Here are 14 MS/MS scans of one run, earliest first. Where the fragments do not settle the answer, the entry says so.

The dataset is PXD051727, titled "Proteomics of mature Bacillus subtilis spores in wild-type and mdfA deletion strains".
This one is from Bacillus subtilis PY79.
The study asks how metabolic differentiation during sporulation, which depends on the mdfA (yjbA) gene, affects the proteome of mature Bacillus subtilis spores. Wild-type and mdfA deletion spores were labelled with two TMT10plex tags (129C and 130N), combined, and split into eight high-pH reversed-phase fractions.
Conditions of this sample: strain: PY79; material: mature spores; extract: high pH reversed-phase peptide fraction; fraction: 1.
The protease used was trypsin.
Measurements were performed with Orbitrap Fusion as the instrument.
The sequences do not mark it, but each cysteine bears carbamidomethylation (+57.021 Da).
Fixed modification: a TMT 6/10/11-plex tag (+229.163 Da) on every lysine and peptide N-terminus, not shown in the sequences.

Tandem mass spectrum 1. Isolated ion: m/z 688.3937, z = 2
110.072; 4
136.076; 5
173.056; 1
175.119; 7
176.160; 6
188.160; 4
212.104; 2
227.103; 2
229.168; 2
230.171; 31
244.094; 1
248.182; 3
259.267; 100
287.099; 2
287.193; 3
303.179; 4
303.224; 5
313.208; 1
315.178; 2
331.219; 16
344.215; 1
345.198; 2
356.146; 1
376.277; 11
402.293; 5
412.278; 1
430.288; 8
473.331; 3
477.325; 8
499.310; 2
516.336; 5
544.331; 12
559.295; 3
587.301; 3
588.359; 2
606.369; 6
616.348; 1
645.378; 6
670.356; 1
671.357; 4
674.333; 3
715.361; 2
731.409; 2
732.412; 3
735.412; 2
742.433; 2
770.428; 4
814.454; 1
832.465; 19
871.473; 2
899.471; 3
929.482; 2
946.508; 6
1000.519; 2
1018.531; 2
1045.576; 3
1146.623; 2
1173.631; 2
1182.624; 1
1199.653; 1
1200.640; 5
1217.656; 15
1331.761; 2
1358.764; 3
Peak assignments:
376.277 → y1 +K
477.325 → y2 +T
606.369 → y3 +E
735.412 → y4 +E
832.465 → y5 +P
946.508 → y6 +N
1045.576 → y7 +V
331.219 → b1 +T
430.288 → b2 +V
544.331 → b3 +N
770.428 → b5 +PE
899.471 → b6 +E
1000.519 → b7 +T
588.359 → y3-H2O
814.454 → y5-H2O
929.482 → y6-NH3
412.278 → b2-H2O
303.224 → a1
402.293 → a2
516.336 → a3
742.433 → a5
871.473 → a6
356.146 → int PEE
230.171 → whole tag
Best hit: TVNPEETK
Conf.: 99%

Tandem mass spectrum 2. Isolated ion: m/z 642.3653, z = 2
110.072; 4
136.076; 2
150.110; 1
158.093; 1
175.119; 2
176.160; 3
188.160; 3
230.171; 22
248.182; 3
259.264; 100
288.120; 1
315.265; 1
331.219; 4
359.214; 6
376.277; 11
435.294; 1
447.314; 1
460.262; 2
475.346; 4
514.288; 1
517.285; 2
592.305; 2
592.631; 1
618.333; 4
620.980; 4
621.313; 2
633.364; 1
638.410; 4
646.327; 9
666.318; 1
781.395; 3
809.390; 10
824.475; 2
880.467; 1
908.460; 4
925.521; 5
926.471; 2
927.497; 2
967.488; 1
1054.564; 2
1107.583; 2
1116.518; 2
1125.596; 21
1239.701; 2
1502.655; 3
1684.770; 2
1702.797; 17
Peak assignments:
376.277 → y1 +K
475.346 → y2 +V
638.410 → y3 +Y
824.475 → y5 +GE
925.521 → y6 +T
359.214 → b1 +E
460.262 → b2 +T
517.285 → b3 +G
646.327 → b4 +E
809.390 → b5 +Y
908.460 → b6 +V
331.219 → a1
618.333 → a4
781.395 → a5
880.467 → a6
633.364 → precursor-H2O^2
288.120 → int TGE
136.076 → imm Y
230.171 → whole tag
Best hit: ETGEYVK
Conf.: 99%

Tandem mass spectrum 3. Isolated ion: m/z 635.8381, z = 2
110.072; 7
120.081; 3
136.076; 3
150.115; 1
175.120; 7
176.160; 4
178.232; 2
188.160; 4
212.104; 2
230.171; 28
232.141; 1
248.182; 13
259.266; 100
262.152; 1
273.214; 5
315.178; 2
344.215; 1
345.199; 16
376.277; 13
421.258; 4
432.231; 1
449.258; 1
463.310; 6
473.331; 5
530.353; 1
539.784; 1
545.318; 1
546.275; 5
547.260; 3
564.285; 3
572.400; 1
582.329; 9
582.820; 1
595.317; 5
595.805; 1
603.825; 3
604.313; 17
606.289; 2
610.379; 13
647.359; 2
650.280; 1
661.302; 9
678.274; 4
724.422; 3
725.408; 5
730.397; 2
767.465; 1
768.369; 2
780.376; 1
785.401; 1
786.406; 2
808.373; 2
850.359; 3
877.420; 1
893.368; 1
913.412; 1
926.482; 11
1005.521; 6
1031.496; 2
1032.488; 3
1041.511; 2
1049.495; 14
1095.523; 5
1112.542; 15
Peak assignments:
376.277 → y1 +K
725.408 → y4 +AYD
926.482 → y7 +SGG
345.199 → b1 +D
432.231 → b2 +S
546.275 → b4 +GG
780.376 → b6 +AY
136.076 → imm Y
230.171 → whole tag
Best hit: DSGGAYDK
Conf.: 30%
Also possible: SDGGAYDK 25%
Two adjacent residues could be the other way round.

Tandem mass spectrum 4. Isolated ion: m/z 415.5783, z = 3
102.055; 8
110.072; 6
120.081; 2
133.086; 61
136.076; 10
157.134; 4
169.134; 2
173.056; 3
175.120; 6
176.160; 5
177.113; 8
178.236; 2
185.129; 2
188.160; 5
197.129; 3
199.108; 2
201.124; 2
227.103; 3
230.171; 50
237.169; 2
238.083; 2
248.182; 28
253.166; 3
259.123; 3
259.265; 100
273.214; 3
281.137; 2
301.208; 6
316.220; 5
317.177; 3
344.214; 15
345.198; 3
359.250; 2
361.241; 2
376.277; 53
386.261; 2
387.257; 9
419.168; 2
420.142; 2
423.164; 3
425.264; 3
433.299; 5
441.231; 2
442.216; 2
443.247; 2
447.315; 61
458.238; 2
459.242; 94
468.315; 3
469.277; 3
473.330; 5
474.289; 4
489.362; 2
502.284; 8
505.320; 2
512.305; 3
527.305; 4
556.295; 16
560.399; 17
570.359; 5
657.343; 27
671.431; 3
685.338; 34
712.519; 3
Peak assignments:
376.277 → y1 +K
447.315 → y2 +A
560.399 → y3 +L
344.214 → b1 +N
459.242 → b2 +D
556.295 → b3 +P
685.338 → b4 +E
359.250 → y1-NH3
671.431 → y4-H2O
441.231 → b2-H2O
442.216 → b2-NH3
316.220 → a1
657.343 → a4
157.134 → int LA-CO
185.129 → int LA
199.108 → int PE-CO
227.103 → int PE
102.055 → imm E
230.171 → whole tag
Best hit: NDPELAK
Conf.: 99%

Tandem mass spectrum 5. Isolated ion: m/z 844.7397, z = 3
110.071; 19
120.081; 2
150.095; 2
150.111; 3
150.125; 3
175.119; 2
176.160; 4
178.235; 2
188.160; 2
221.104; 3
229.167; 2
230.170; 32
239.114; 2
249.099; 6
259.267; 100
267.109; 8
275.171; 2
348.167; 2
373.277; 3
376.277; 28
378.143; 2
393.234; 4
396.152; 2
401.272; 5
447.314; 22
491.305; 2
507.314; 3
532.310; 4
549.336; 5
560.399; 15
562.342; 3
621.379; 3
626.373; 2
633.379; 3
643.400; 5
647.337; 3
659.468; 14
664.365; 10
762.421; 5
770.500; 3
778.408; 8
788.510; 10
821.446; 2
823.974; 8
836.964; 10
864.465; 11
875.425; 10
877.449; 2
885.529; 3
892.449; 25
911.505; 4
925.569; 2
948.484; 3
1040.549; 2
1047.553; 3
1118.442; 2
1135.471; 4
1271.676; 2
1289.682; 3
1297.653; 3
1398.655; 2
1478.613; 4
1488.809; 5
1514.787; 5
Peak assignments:
376.277 → y1 +K
447.314 → y2 +A
560.399 → y3 +I
659.468 → y4 +V
788.510 → y5 +E
925.569 → y6 +H
393.234 → b1 +Y
549.336 → b2 +R
275.171 → b2^2
664.365 → b3 +D
778.408 → b4 +N
892.449 → b5 +N
1135.471 → b6 +Y(ph)
1478.613 → b9 +LDD
770.500 → y5-H2O
532.310 → b2-NH3
647.337 → b3-NH3
875.425 → b5-NH3
239.114 → int EH-CO
249.099 → int EH-H2O
267.109 → int EH
378.143 → int EHE-H2O
396.152 → int EHE
110.071 → imm H
230.170 → whole tag
Best hit: YRDNNY(ph)LDDEHEVIAK
Conf.: 99%

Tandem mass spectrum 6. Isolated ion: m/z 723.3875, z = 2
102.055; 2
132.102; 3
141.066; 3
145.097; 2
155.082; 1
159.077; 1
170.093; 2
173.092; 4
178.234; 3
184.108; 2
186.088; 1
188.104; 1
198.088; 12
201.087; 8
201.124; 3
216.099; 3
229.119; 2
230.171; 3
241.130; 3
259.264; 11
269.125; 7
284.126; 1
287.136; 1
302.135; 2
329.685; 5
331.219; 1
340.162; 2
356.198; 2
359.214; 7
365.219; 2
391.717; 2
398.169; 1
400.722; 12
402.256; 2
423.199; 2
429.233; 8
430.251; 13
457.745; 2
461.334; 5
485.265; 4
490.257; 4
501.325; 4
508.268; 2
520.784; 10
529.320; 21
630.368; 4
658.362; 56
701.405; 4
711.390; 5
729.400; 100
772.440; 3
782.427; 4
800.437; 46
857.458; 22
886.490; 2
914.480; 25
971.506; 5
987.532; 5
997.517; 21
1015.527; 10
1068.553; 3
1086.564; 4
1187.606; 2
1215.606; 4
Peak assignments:
132.102 → y1 +I
359.214 → b1 +E
430.251 → b2 +A
529.320 → b3 +V
658.362 → b4 +E
729.400 → b5 +A
800.437 → b6 +A
857.458 → b7 +G
914.480 → b8 +G
1015.527 → b9 +T
1086.564 → b10 +A
1215.606 → b11 +E
711.390 → b5-H2O
782.427 → b6-H2O
997.517 → b9-H2O
1068.553 → b10-H2O
331.219 → a1
402.256 → a2
501.325 → a3
630.368 → a4
701.405 → a5
772.440 → a6
886.490 → a8
987.532 → a9
1187.606 → a11
141.066 → int GT-H2O
145.097 → int TA-CO
155.082 → int TA-H2O
159.077 → int GT
173.092 → int TA
186.088 → int AGG
198.088 → int GGT-H2O
201.087 → int EA
201.124 → int VE-CO
216.099 → int GGT
229.119 → int VE
284.126 → int TAE-H2O
287.136 → int AGGT
302.135 → int TAE
102.055 → imm E
230.171 → whole tag
Best hit: EAVEAAGGTAEVI
Conf.: 99%

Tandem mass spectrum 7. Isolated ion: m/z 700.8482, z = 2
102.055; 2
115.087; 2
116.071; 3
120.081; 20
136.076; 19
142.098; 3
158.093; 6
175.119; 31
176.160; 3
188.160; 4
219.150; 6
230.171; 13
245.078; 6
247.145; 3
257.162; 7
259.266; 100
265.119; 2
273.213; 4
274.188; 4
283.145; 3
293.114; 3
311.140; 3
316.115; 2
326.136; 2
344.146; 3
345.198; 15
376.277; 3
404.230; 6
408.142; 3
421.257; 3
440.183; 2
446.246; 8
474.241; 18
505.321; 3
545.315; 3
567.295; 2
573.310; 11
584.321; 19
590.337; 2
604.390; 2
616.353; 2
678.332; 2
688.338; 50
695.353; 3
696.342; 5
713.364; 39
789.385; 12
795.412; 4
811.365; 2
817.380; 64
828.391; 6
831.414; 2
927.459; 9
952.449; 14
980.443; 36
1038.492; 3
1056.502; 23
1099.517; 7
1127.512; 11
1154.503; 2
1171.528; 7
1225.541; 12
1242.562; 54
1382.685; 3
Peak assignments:
175.119 → y1 +R
274.188 → y2 +V
421.257 → y3 +F
584.321 → y4 +Y
713.364 → y5 +E
828.391 → y6 +D
927.459 → y7 +V
1056.502 → y8 +E
345.198 → b1 +D
474.241 → b2 +E
573.310 → b3 +V
688.338 → b4 +D
817.380 → b5 +E
980.443 → b6 +Y
1127.512 → b7 +F
158.093 → y1-NH3
257.162 → y2-NH3
404.230 → y3-NH3
567.295 → y4-NH3
695.353 → y5-H2O
696.342 → y5-NH3
811.365 → y6-NH3
1038.492 → y8-H2O
446.246 → a2
545.315 → a3
789.385 → a5
952.449 → a6
1099.517 → a7
219.150 → int FV-CO
245.078 → int DE
247.145 → int FV
265.119 → int EY-CO
283.145 → int YF-CO
293.114 → int EY
311.140 → int YF
326.136 → int EVD-H2O
344.146 → int EVD
408.142 → int DEY
440.183 → int EYF
102.055 → imm E
120.081 → imm F
136.076 → imm Y
230.171 → whole tag
Best hit: DEVDEYFVR
Conf.: 99%

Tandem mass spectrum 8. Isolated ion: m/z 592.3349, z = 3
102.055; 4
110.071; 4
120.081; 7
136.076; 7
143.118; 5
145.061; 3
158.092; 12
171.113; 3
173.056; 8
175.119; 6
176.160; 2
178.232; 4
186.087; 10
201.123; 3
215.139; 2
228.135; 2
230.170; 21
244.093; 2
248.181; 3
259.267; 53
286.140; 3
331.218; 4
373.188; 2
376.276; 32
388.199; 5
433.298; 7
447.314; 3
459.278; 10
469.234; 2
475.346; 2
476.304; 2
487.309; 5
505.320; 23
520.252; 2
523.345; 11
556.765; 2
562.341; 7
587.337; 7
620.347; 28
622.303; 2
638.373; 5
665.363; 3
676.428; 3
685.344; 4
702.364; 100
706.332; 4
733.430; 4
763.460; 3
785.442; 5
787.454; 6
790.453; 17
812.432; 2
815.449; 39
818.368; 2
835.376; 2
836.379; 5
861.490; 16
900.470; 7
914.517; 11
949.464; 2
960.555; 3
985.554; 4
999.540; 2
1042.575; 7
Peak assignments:
376.276 → y1 +K
505.320 → y2 +E
620.347 → y3 +D
733.430 → y4 +L
790.453 → y5 +G
861.490 → y6 +A
960.555 → y7 +V
331.218 → b1 +T
459.278 → b2 +Q
587.337 → b3 +Q
702.364 → b4 +D
815.449 → b5 +I
914.517 → b6 +V
985.554 → b7 +A
1042.575 → b8 +G
487.309 → y2-H2O
685.344 → b4-NH3
787.454 → a5
143.118 → int VA-CO
171.113 → int VA
228.135 → int VAG
244.093 → int QD
286.140 → int GLD
102.055 → imm E
230.170 → whole tag
Best hit: TQQDIVAGLDEK
Conf.: 99%

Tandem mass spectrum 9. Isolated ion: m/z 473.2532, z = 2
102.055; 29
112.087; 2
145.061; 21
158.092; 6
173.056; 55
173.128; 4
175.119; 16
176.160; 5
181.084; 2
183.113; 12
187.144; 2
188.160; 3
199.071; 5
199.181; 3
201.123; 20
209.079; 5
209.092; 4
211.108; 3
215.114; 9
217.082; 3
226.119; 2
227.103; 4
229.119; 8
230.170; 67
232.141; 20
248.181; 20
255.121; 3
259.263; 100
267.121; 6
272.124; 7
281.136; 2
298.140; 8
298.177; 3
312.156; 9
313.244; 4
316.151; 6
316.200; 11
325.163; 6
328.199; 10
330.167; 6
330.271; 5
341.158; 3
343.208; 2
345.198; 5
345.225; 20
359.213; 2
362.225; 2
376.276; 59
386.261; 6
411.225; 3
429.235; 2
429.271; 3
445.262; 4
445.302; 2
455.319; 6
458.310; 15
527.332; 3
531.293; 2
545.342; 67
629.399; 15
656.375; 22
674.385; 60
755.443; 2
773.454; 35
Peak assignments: no assignments
Best hit: none found

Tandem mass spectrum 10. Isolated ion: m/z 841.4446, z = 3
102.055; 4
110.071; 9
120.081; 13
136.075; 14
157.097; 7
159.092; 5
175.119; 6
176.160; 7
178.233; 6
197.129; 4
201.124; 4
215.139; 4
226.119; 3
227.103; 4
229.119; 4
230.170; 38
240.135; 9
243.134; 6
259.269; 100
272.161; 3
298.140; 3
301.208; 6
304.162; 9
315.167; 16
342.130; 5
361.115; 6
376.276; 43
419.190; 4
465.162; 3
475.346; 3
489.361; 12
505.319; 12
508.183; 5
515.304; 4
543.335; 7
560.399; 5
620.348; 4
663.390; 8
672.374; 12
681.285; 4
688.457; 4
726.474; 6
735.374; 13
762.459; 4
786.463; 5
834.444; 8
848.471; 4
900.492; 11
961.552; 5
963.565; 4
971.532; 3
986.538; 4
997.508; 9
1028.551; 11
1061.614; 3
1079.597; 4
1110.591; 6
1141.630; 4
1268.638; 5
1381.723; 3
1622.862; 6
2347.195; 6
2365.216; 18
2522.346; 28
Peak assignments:
304.162 → y2 +RE
419.190 → y3 +D
1268.638 → y8
1381.723 → y9 +L
1622.862 → y12 +AGL
301.208 → b1 +A
543.335 → b3 +LE
672.374 → b4 +E
900.492 → b6 +ID
971.532 → b7 +A
1028.551 → b8 +G
1141.630 → b9 +L
2522.346 → precursor
102.055 → imm E
120.081 → imm F
230.170 → whole tag
Best hit: ALEEIDAGLLSFEKEDRE
Conf.: 90%

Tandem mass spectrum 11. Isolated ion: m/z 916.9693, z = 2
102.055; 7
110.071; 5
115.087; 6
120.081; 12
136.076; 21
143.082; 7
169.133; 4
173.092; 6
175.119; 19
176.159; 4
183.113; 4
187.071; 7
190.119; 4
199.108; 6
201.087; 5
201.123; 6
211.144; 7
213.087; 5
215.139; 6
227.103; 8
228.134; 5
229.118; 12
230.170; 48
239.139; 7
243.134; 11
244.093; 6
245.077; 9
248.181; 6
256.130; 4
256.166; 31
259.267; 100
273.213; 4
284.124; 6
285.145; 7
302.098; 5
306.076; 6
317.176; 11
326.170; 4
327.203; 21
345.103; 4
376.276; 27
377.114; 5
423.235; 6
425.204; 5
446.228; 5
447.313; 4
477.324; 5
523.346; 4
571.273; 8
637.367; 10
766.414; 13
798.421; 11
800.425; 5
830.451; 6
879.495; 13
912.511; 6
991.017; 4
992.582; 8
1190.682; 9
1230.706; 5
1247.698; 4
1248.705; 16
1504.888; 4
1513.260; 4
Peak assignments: no assignments
Best hit: unknown

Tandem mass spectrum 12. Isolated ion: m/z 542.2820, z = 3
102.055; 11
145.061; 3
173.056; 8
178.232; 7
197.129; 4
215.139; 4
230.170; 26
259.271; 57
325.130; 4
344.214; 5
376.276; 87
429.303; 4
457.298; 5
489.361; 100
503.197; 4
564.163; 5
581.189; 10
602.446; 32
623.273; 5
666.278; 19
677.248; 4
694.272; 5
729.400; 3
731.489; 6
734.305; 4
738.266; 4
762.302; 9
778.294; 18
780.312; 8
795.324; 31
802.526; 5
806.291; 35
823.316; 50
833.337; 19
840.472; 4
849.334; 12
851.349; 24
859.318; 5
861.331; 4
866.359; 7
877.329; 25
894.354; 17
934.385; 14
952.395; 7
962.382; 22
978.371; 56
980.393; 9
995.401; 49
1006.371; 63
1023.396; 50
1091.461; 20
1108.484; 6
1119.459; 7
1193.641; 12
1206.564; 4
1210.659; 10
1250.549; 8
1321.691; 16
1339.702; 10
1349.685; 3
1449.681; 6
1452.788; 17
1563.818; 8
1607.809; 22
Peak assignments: no assignments
Best hit: no reliable match

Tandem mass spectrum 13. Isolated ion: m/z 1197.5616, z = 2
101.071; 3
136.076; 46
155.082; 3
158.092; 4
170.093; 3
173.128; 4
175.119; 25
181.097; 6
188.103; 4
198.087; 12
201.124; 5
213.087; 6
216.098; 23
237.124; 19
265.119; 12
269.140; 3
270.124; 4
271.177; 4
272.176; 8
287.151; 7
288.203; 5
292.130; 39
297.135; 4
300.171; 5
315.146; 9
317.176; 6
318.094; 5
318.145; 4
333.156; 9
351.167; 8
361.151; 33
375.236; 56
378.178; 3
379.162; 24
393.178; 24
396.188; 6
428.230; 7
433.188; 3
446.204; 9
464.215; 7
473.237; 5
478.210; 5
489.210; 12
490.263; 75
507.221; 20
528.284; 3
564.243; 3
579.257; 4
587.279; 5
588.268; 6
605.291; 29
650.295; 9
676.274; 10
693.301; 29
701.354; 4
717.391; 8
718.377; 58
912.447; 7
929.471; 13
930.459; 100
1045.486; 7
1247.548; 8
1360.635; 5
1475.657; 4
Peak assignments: no assignments
Best hit: no confident match

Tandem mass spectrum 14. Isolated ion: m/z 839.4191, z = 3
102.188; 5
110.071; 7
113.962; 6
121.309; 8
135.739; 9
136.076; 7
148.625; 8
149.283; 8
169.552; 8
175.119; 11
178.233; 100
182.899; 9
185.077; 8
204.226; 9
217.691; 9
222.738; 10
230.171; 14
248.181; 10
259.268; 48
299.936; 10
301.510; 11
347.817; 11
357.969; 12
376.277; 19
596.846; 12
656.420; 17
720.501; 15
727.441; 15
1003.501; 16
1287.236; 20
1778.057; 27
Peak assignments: no assignments
Best hit: none found